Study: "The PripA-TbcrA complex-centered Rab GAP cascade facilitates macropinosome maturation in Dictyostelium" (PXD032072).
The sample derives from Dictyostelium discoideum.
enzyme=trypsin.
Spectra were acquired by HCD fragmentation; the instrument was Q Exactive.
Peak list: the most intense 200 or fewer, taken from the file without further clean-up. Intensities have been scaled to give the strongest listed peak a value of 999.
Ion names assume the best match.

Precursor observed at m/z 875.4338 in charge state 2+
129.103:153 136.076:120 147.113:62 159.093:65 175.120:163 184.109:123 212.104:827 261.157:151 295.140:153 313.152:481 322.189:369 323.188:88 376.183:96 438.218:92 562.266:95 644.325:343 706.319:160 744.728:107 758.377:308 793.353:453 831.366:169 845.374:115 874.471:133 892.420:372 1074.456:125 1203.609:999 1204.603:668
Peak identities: 129.103 y1-H2O, 147.113 y1, 159.093 immonium W, 184.109 int PN-CO, 212.104 int PN, 261.157 y2, 295.140 int PNT-H2O, 313.152 int PNT, 376.183 y3, 562.266 y4, 644.325 y12-NH3++, 706.319 y6, 758.377 y14++, 793.353 y7, 892.420 y8, 1203.609 y11, 1204.603 y11 isotope
Match: FSPNTPTIVSGSWDNK, 0.99
Theoretical neutral mass: 1748.8370 Da
Explained intensity: 79%
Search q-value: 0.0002
Protein match: Small ribosomal subunit protein RACK1 (gpbB, P46800)
Residues whose order the peaks leave open: F1-S2, P3-T5, P6-I8, G11-S12